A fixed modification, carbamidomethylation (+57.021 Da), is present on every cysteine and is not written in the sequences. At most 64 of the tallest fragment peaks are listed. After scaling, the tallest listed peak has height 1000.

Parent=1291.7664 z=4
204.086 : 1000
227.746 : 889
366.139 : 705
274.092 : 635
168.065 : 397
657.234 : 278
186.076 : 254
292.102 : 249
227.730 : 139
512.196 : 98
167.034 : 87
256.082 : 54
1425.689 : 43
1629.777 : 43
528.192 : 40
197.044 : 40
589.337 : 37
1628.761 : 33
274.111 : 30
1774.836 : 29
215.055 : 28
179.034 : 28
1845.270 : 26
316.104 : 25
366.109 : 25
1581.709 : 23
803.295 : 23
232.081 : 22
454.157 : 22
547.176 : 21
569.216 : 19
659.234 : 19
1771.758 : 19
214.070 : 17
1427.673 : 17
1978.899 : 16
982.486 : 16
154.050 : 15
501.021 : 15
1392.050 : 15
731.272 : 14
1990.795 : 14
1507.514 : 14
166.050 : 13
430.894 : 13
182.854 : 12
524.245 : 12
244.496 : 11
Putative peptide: no confident match
Measured neutral mass: 5163.036 Da

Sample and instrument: The digest was prepared with trypsin. Fragmentation used: HCD.